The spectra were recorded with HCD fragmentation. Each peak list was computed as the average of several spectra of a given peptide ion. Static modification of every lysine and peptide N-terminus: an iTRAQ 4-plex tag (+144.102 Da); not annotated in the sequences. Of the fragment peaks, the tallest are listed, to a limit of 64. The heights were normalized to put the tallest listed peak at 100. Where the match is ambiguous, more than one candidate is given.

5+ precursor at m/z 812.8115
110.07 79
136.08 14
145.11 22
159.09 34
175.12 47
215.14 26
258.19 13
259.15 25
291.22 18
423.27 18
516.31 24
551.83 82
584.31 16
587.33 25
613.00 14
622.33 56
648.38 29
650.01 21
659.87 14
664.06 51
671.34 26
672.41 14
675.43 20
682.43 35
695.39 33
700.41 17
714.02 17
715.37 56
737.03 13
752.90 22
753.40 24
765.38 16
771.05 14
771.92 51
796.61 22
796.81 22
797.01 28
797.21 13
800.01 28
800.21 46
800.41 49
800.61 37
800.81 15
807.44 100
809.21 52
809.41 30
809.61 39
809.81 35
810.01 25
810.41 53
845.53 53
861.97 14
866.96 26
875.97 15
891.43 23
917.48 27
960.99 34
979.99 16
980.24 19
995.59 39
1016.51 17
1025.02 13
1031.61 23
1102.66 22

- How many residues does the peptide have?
  The peptide is 33 residues long.

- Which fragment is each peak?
  175.12 (y1) | 675.43 (y4) | 845.53 (y6) | 423.27 (y6(2+)) | 1031.61 (y7) | 516.31 (y7(2+)) | 1102.66 (y8) | 551.83 (y8(2+)) | 659.87 (y10(2+)) | 695.39 (y11(2+)) | 752.90 (y12(2+)) | 810.41 (y13(2+)) | 866.96 (y14(2+)) | 917.48 (y15(2+)) | 960.99 (y16(2+)) | 1025.02 (y17(2+)) | 259.15 (b1) | 587.33 (b4) | 700.41 (b5) | 715.37 (b11(2+)) | 771.92 (b12(2+)) | 807.44 (b13(2+)) | 875.97 (b14(2+)) | 584.31 (b14(3+)) | 622.33 (b15(3+)) | 671.34 (b16(3+)) | 714.02 (b17(3+)) | 1016.51 (y17-17(2+)) | 672.41 (a5) | 800.01 (parent-64(5+)) | 809.21 (parent-18(5+)) | 809.41 (parent-17(5+)) | 215.14 (TL internal) | 110.07 (immonium H) | 159.09 (immonium W) | 145.11 (whole tag) | 753.40 (y12(2+)+i) | 800.21 (parent-64(5+)+i) | 800.41 (parent-64(5+)+2i) | 800.61 (parent-64(5+)+3i) | 809.61 (parent-17(5+)+i) | 809.81 (parent-17(5+)+2i) | 810.01 (parent-17(5+)+3i)

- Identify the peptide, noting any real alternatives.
  NLSQILSDREEIAHNM(+15.99)QSTLDDATDAWGIKVER (confidence 0.99)

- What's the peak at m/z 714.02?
  The ion b17(3+) gives the peak at m/z 714.02; it corresponds to the first 17 residues (NLSQILSDREEIAHNMQ), charge 3+.

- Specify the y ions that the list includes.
  y1, y4, y6, y7, y8, y10, y11, y12, y13, y14, y15, y16 and y17.

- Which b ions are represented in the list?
  b1, b4, b5, b11, b12, b13, b14, b15, b16 and b17.